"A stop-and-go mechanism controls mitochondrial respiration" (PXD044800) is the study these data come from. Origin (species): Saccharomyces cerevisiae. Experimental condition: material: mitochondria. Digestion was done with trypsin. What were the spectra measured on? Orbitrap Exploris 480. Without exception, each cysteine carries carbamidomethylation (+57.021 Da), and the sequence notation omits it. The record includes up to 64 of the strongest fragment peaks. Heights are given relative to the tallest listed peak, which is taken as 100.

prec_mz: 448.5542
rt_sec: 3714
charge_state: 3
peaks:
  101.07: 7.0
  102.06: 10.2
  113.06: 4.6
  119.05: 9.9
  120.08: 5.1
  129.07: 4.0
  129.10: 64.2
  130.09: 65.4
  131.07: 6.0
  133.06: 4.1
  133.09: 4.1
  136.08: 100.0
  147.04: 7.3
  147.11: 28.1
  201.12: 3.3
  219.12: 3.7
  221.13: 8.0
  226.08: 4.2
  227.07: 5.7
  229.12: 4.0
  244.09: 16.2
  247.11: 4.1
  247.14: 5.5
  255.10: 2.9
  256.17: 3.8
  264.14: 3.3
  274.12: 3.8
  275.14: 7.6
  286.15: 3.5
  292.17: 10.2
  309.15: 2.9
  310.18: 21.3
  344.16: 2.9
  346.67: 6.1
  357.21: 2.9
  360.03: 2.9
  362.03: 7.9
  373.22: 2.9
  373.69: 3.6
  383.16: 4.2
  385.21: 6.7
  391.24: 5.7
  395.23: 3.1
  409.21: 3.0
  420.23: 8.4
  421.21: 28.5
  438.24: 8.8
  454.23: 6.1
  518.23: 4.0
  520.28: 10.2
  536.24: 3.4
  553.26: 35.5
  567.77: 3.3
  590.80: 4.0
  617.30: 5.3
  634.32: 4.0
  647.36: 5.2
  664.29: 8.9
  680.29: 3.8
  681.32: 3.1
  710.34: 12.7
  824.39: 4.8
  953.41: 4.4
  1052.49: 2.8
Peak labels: no ion series assigned
Interpretation: no confident match
Neutral mass: 1342.641 Da